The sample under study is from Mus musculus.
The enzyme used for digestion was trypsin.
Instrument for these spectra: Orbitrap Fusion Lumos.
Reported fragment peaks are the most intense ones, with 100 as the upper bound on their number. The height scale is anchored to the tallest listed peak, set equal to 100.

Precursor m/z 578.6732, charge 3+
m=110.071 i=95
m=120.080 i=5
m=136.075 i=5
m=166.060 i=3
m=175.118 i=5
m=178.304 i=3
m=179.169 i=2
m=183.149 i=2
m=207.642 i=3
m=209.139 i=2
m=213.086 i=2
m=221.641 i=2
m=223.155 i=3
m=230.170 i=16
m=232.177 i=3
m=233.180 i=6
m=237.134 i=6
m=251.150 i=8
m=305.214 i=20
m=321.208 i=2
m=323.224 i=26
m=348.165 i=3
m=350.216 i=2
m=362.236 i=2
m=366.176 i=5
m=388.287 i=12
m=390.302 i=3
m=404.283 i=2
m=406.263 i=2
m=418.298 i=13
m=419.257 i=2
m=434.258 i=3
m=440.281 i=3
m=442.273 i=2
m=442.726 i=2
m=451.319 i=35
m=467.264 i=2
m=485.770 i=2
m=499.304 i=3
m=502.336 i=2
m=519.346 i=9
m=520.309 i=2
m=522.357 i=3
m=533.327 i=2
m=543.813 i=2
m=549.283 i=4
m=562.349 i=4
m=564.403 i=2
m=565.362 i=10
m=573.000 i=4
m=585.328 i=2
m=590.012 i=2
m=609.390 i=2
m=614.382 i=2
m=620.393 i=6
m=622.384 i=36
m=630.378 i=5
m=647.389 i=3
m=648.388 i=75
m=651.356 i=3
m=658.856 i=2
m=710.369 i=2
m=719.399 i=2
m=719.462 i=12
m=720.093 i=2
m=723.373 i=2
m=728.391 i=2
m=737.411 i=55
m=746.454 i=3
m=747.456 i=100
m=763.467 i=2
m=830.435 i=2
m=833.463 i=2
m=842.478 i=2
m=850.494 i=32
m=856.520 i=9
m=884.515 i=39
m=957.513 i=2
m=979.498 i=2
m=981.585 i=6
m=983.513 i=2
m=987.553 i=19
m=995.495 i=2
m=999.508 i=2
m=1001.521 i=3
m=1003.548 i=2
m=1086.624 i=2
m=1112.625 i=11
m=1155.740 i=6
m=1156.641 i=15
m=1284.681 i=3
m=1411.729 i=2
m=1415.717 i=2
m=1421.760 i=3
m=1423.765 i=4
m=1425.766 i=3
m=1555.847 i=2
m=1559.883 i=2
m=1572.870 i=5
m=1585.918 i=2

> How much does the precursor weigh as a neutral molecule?
1732.998 Da, obtained as 3 × (m/z − 1.00728).

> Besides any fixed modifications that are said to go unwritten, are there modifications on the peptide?
Yes, this peptide has a TMTpro tag on the N-terminus and a TMTpro tag on K10.

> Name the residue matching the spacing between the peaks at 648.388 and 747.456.
The residue matching the gap of 99.068 is valine (V), residue mass 99.068.

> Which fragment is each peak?
- 451.319: y1 +K[+304.2071]
- 565.362: y2 +N
- 622.384: y3 +G
- 737.411: y4 +D
- 850.494: y5 +L
- 987.553: y6 +H
- 1086.624: y7 +V
- 543.813: y7^2
- 658.856: y9^2 +TE
- 418.298: b1 +[+304.2071]-L
- 519.346: b2 +T
- 648.388: b3 +E
- 747.456: b4 +V
- 884.515: b5 +H
- 499.304: b6^2 +L
- 1112.625: b7 +D
- 585.328: b8^2 +G
- 719.399: y4-H2O
- 833.463: y5-NH3
- 485.770: y6-NH3^2
- 630.378: b3-H2O
- 390.302: a1
- 620.393: a3
- 719.462: a4
- 856.520: a5
- 573.000: prec-NH3^3
- 209.139: int VH-CO
- 223.155: int HL-CO
- 237.134: int VH
- 251.150: int HL
- 348.165: int EVH-H2O
- 350.216: int VHL
- 366.176: int EVH
- 110.071: imm. H
- 305.214: tag ion

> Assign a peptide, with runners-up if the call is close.
[+304.2071]-LTEVHLDGNK[+304.2071] (very strong, 99%)

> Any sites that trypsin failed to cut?
Count: 0.

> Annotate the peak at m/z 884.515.
For m/z 884.515, the assignment is b5: the first 5 residues (LTEVH), charge 1+.

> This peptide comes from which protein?
Decorin (Dcn, P28654), residues 218 to 227.